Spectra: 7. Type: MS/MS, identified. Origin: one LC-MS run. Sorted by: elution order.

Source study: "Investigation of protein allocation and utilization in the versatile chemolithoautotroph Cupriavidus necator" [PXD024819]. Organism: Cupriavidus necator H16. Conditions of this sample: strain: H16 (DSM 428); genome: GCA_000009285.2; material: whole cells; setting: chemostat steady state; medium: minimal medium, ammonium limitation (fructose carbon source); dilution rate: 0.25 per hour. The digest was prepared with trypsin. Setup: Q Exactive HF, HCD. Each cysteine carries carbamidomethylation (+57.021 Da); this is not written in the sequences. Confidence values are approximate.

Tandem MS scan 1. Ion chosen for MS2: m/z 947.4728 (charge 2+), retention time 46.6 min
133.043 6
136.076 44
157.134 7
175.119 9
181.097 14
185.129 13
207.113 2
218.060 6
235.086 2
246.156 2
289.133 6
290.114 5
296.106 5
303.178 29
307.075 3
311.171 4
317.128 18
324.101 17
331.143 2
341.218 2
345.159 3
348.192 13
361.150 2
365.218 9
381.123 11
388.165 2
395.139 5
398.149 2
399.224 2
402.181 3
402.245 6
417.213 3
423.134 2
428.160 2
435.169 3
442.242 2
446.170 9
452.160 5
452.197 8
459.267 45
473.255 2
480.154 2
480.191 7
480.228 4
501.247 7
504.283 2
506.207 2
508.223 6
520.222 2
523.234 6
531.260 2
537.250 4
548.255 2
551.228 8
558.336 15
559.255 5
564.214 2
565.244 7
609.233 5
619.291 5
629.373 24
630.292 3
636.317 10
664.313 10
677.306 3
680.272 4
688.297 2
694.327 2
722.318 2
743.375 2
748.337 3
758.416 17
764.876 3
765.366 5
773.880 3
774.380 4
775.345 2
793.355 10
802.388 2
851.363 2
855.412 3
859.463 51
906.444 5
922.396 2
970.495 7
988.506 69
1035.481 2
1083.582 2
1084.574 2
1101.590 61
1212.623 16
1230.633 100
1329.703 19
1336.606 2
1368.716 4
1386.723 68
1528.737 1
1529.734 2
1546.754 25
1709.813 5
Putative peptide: LAYCGVELETEAVGVGAR - 0.99
PTMs: only the fixed ones
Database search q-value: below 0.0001
Neutral mass: 1892.931 Da
Order not fixed by the main ion series: L1-A2
What each peak is: 175.12 [y1] | 246.16 [y2] | 303.18 [y3] | 402.25 [y4] | 459.27 [y5] | 558.34 [y6] | 629.37 [y7] | 758.42 [y8] | 859.46 [y9] | 988.51 [y10] | 1101.59 [y11] | 1230.63 [y12] | 1329.70 [y13] | 1386.72 [y14] | 1546.75 [y15] | 773.88 [y15++] | 1709.81 [y16] | 855.41 [y16++] | 185.13 [b2] | 348.19 [b3] | 508.22 [b4] | 565.24 [b5] | 664.31 [b6] | 793.36 [b7] | 906.44 [b8] | 1035.48 [b9] | 1336.61 [b12] | 442.24 [y5-NH3] | 970.50 [y10-H2O] | 1083.58 [y11-H2O] | 1212.62 [y12-H2O] | 1368.72 [y14-H2O] | 1528.74 [y15-H2O] | 1529.73 [y15-NH3] | 764.88 [y15-H2O++] | 765.37 [y15-NH3++] | 775.35 [b7-H2O] | 157.13 [a2] | 480.23 [a4] | 537.25 [a5] | 636.32 [a6] | 218.06 [internal CG] | 296.11 [internal YC-CO] | 317.13 [internal CGV] | 324.10 [internal YC] | 381.12 [internal YCG] | 395.14 [internal AYC] | 399.22 [internal GVEL] | 446.17 [internal CGVE] | 452.16 [internal AYCG] | 480.19 [internal YCGV] | 133.04 [C(cam) immonium] | 136.08 [Y immonium] | 774.38 [y15++ isotope]

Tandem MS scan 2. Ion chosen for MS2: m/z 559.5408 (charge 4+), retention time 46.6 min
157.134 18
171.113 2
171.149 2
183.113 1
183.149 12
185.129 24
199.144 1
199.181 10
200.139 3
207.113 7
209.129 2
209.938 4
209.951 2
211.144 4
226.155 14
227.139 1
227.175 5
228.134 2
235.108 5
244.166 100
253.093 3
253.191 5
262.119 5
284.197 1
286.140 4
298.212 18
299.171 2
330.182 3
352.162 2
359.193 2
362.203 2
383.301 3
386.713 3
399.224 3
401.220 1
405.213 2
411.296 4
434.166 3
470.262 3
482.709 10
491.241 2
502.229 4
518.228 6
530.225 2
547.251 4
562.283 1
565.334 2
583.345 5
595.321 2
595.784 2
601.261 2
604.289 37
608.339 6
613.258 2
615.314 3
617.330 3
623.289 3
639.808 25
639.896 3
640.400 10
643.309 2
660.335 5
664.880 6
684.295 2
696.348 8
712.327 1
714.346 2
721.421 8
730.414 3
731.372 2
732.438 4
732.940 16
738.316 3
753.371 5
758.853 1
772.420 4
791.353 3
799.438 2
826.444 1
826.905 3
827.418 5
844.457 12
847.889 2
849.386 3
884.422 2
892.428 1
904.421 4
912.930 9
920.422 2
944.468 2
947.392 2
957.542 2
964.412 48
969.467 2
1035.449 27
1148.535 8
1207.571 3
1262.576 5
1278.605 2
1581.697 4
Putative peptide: LALLGDFNIAPEDRDVHDPK - 0.99
PTMs: none
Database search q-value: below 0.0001
Neutral mass: 2234.134 Da
Order not fixed by the main ion series: L1-A2, P11-E12, D13-D15, V16-H17, P19-K20
What each peak is: 244.17 [y2] | 359.19 [y3] | 595.32 [y5] | 491.24 [y8++] | 1207.57 [y10] | 604.29 [y10++] | 1278.61 [y11] | 639.81 [y11++] | 696.35 [y12++] | 753.37 [y13++] | 826.91 [y14++] | 884.42 [y15++] | 912.93 [y16++] | 969.47 [y17++] | 185.13 [b2] | 298.21 [b3] | 411.30 [b4] | 583.35 [b6] | 730.41 [b7] | 844.46 [b8] | 957.54 [b9] | 226.16 [y2-H2O] | 227.14 [y2-NH3] | 547.25 [y9-NH3++] | 904.42 [y16-NH3++] | 565.33 [b6-H2O] | 826.44 [b8-H2O] | 157.13 [a2] | 383.30 [a4] | 171.11 [internal LG] | 199.18 [internal LL-CO] | 200.14 [internal NI-CO] | 227.18 [internal LL] | 228.13 [internal NI] | 253.09 [internal HD] | 262.12 [internal FN] | 284.20 [internal LLG] | 286.14 [internal LGD] | 299.17 [internal NIA] | 352.16 [internal DVH] | 399.22 [internal LLGD] | 434.17 [internal GDFN] | 613.26 [internal PEDRD] | 712.33 [internal PEDRDV]

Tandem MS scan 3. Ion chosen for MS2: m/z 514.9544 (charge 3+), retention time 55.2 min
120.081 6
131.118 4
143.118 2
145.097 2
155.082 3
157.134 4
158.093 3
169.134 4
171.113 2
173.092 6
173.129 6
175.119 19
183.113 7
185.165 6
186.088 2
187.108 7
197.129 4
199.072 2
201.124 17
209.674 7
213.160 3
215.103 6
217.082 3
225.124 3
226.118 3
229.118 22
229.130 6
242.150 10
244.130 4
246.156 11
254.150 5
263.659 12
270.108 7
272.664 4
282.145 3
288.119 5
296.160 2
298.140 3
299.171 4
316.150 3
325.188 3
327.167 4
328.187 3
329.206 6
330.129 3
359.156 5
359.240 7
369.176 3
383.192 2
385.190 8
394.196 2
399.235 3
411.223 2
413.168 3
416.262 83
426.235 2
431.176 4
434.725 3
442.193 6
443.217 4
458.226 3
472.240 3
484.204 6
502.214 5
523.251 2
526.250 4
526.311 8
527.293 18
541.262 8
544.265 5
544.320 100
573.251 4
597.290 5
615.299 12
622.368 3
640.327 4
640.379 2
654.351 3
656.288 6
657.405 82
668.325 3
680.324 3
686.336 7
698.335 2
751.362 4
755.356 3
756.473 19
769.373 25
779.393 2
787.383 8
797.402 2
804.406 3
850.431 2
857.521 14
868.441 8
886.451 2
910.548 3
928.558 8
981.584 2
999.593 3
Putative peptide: LDVDTAATVIQGIAR - 0.99
PTMs: none
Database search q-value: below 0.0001
Neutral mass: 1541.841 Da
Order not fixed by the main ion series: L1-D2
What each peak is: 175.12 [y1] | 246.16 [y2] | 359.24 [y3] | 416.26 [y4] | 544.32 [y5] | 272.66 [y5++] | 657.41 [y6] | 329.21 [y6++] | 756.47 [y7] | 857.52 [y8] | 928.56 [y9] | 999.59 [y10] | 229.12 [b2] | 328.19 [b3] | 443.22 [b4] | 544.27 [b5] | 615.30 [b6] | 686.34 [b7] | 787.38 [b8] | 886.45 [b9] | 158.09 [y1-NH3] | 229.13 [y2-NH3] | 399.24 [y4-NH3] | 527.29 [y5-NH3] | 640.38 [y6-NH3] | 910.55 [y9-H2O] | 981.58 [y10-H2O] | 526.25 [b5-H2O] | 597.29 [b6-H2O] | 668.33 [b7-H2O] | 769.37 [b8-H2O] | 868.44 [b9-H2O] | 201.12 [a2] | 143.12 [internal GI-CO] | 145.10 [internal TA-CO] | 155.08 [internal TA-H2O] | 171.11 [internal GI] | 173.09 [internal TA] | 185.17 [internal VI-CO] | 186.09 [internal QG] | 187.11 [internal DV-CO] | 199.07 [internal DT-H2O] | 213.16 [internal VI] | 215.10 [internal DV] | 217.08 [internal DT] | 226.12 [internal TAA-H2O] | 242.15 [internal IQ] | 244.13 [internal TAA] | 270.11 [internal DTA-H2O] | 288.12 [internal DTA] | 298.14 [internal VDT-H2O] | 299.17 [internal IQG] | 316.15 [internal VDT] | 330.13 [internal DVD] | 359.16 [internal DTAA] | 431.18 [internal DVDT]

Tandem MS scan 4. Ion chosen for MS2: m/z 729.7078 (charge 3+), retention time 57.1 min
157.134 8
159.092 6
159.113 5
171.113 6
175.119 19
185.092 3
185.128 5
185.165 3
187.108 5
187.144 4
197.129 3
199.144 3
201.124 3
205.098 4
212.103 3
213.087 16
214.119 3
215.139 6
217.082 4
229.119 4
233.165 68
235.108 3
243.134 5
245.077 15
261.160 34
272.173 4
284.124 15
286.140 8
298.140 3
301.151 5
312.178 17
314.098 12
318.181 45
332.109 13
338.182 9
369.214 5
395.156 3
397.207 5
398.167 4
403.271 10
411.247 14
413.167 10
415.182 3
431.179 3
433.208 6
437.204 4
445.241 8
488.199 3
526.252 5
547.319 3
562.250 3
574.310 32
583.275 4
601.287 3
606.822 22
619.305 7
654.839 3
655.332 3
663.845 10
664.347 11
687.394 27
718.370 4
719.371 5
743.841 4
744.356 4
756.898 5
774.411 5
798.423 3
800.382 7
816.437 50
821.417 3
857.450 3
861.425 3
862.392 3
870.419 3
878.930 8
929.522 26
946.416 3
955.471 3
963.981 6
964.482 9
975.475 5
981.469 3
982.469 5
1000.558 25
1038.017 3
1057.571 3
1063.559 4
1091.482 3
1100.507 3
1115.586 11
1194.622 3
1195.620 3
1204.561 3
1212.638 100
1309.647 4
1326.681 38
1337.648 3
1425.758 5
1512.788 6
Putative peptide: IFGIDESVNPDAIEIYVHR - 0.99
PTMs: none
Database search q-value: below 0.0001
Neutral mass: 2186.102 Da
Order not fixed by the main ion series: I1-F2
What each peak is: 175.12 [y1] | 312.18 [y2] | 411.25 [y3] | 574.31 [y4] | 687.39 [y5] | 816.44 [y6] | 929.52 [y7] | 1000.56 [y8] | 1115.59 [y9] | 1212.64 [y10] | 606.82 [y10++] | 1326.68 [y11] | 663.85 [y11++] | 1425.76 [y12] | 1512.79 [y13] | 756.90 [y13++] | 821.42 [y14++] | 878.93 [y15++] | 963.98 [y17++] | 261.16 [b2] | 318.18 [b3] | 975.48 [b9] | 798.42 [y6-H2O] | 1194.62 [y10-H2O] | 1195.62 [y10-NH3] | 1309.65 [y11-NH3] | 654.84 [y11-H2O++] | 655.33 [y11-NH3++] | 870.42 [y15-NH3++] | 955.47 [y17-NH3++] | 744.36 [b7-H2O] | 233.17 [a2] | 157.13 [internal AI-CO] | 159.11 [internal SV-CO] | 171.11 [internal GI] | 185.09 [internal PD-CO] | 185.13 [internal AI] | 187.11 [internal SV] | 201.12 [internal ID-CO] | 205.10 [internal FG] | 212.10 [internal NP] | 213.09 [internal PD] | 214.12 [internal VN] | 215.14 [internal IE-CO] | 217.08 [internal ES] | 229.12 [internal ID] | 243.13 [internal IE] | 245.08 [internal DE] | 284.12 [internal PDA] | 286.14 [internal GID] | 301.15 [internal SVN] | 314.10 [internal DES-H2O] | 332.11 [internal DES] | 397.21 [internal PDAI] | 398.17 [internal NPDA] | 415.18 [internal GIDE] | 431.18 [internal DESV] | 433.21 [internal FGID] | 526.25 [internal PDAIE] | 664.35 [y11++ isotope] | 964.48 [y17++ isotope]

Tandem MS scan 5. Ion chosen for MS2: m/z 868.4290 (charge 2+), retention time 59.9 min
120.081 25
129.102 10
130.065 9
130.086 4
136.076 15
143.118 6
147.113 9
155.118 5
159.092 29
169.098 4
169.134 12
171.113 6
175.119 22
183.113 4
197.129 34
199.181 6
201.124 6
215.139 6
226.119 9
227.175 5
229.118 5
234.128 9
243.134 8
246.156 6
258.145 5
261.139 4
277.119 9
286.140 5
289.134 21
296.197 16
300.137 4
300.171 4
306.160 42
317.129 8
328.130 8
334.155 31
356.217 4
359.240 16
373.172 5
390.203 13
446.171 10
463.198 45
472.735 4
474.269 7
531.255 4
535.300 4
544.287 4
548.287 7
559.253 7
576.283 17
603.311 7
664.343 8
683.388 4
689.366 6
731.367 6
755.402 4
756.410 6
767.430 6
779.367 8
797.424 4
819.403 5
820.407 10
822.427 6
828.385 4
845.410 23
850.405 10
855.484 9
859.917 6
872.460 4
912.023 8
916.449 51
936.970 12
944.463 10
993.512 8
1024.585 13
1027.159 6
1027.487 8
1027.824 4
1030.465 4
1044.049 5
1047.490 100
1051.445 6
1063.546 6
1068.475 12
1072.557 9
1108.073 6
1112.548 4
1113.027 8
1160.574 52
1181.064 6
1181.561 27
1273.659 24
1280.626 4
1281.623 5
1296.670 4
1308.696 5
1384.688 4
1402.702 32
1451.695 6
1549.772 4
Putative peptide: WFELIMANQEDLAR - 0.99
PTMs: none
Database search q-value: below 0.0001
Neutral mass: 1734.843 Da
Order not fixed by the main ion series: none
What each peak is: 175.12 [y1] | 246.16 [y2] | 359.24 [y3] | 474.27 [y4] | 603.31 [y5] | 731.37 [y6] | 845.41 [y7] | 916.45 [y8] | 1047.49 [y9] | 1160.57 [y10] | 1273.66 [y11] | 1402.70 [y12] | 1549.77 [y13] | 334.16 [b2] | 463.20 [b3] | 576.28 [b4] | 689.37 [b5] | 820.41 [b6] | 828.39 [y7-NH3] | 1030.47 [y9-NH3] | 1384.69 [y12-H2O] | 306.16 [a2] | 548.29 [a4] | 859.92 [p-NH3++] | 199.18 [internal LI-CO] | 201.12 [internal DL-CO] | 215.14 [internal EL-CO] | 227.18 [internal LI] | 229.12 [internal DL] | 243.13 [internal EL] | 277.12 [internal FE] | 317.13 [internal MAN] | 356.22 [internal ELI] | 390.20 [internal FEL] | 120.08 [F immonium] | 159.09 [W immonium]

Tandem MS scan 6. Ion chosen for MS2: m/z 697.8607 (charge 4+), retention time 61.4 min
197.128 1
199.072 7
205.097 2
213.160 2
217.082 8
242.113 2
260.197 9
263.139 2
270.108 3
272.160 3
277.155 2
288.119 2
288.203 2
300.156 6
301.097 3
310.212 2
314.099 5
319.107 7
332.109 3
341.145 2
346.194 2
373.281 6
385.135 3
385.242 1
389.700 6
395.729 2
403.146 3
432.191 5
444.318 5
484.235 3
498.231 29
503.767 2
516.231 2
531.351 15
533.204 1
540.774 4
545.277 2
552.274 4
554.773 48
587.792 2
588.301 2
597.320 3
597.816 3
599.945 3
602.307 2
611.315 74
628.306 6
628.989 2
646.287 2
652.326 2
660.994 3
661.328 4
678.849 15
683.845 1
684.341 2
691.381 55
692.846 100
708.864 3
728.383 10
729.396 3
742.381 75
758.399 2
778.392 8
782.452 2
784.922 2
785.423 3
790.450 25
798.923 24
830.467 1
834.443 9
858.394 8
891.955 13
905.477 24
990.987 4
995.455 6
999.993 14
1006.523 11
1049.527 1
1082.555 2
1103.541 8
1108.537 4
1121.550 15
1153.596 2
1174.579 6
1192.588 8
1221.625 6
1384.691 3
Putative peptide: RNELDTEHLLYVLADTDVCSALLK - 0.99
PTMs: only the fixed ones
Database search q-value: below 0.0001
Neutral mass: 2787.414 Da
Order not fixed by the main ion series: R1-D5, T6-E7, L23-K24
What each peak is: 260.20 [y2] | 373.28 [y3] | 444.32 [y4] | 531.35 [y5] | 691.38 [y6] | 346.19 [y6++] | 790.45 [y7] | 395.73 [y7++] | 905.48 [y8] | 1006.52 [y9] | 503.77 [y9++] | 1121.55 [y10] | 1192.59 [y11] | 628.31 [b5] | 858.39 [b7] | 995.46 [b8] | 498.23 [b8++] | 1108.54 [b9] | 554.77 [b9++] | 1221.63 [b10] | 611.32 [b10++] | 1384.69 [b11] | 692.85 [b11++] | 742.38 [b12++] | 798.92 [b13++] | 834.44 [b14++] | 891.96 [b15++] | 999.99 [b17++] | 1049.53 [b18++] | 1103.54 [y10-H2O] | 552.27 [y10-H2O++] | 1174.58 [y11-H2O] | 587.79 [y11-H2O++] | 602.31 [b10-H2O++] | 683.85 [b11-H2O++] | 990.99 [b17-H2O++] | 199.07 [internal DT-H2O] | 213.16 [internal VL] | 217.08 [internal DT] | 263.14 [internal YV] | 270.11 [internal ADT-H2O] | 272.16 [internal SAL] | 277.16 [internal LY] | 288.12 [internal ADT] | 300.16 [internal LAD] | 301.10 [internal CSA-H2O] | 314.10 [internal DTD-H2O] | 319.11 [internal CSA] | 332.11 [internal DTD] | 385.24 [internal SALL] | 403.15 [internal ADTD] | 432.19 [internal CSAL] | 684.34 [b11-H2O++ isotope]

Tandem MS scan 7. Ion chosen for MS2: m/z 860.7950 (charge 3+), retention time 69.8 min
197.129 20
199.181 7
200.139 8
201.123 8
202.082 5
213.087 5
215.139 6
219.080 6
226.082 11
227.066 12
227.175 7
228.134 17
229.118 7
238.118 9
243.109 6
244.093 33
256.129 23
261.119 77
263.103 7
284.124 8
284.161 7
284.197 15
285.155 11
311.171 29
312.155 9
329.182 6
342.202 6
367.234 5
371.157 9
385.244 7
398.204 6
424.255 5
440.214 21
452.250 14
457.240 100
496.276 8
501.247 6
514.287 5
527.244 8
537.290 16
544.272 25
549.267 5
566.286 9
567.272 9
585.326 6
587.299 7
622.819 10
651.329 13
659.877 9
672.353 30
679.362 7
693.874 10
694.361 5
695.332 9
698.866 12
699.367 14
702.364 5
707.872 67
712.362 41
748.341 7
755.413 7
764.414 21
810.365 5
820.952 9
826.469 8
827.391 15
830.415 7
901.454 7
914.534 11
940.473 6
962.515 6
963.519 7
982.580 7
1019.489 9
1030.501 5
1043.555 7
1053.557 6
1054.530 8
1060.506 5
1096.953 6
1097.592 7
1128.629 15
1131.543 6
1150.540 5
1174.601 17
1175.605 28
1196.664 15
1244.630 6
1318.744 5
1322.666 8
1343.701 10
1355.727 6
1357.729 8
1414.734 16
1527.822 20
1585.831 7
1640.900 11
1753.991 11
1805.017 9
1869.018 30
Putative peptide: GILTEAQIRDVM(+15.99)ALLLDPASPVNQ - 0.99
PTMs: oxidation on M12
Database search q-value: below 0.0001
Neutral mass: 2579.363 Da
Order not fixed by the main ion series: G1-L3, Q7-I8, R9-D10, P18-A19, P21-V22, N23-Q24
What each peak is: 261.12 [y2] | 457.24 [y4] | 544.27 [y5] | 712.36 [y7] | 827.39 [y8] | 940.47 [y9] | 1053.56 [y10] | 284.20 [b3] | 385.24 [b4] | 514.29 [b5] | 585.33 [b6] | 826.47 [b8] | 1097.59 [b10] | 1196.66 [b11] | 1343.70 [b12] | 672.35 [b12++] | 1414.73 [b13] | 707.87 [b13++] | 1527.82 [b14] | 764.41 [b14++] | 1640.90 [b15] | 820.95 [b15++] | 1753.99 [b16] | 1869.02 [b17] | 243.11 [y2-H2O] | 244.09 [y2-NH3] | 440.21 [y4-NH3] | 527.24 [y5-NH3] | 695.33 [y7-NH3] | 810.37 [y8-NH3] | 367.23 [b4-H2O] | 496.28 [b5-H2O] | 698.87 [b13-H2O++] | 755.41 [b14-H2O++] | 1805.02 [b17-CH4SO] | 197.13 [internal PV] | 199.18 [internal IL-CO] | 201.12 [internal LD-CO] | 213.09 [internal DP] | 215.14 [internal LT] | 219.08 [internal M(+15.99)A] | 227.18 [internal IL] | 229.12 [internal LD] | 238.12 [internal PAS-H2O] | 256.13 [internal PAS] | 284.12 [internal DPA] | 284.16 [internal SPV] | 311.17 [internal PVN] | 342.20 [internal LLD] | 371.16 [internal DPAS] | 398.20 [internal SPVN] | 452.25 [internal PASPV] | 699.37 [b13-H2O++ isotope]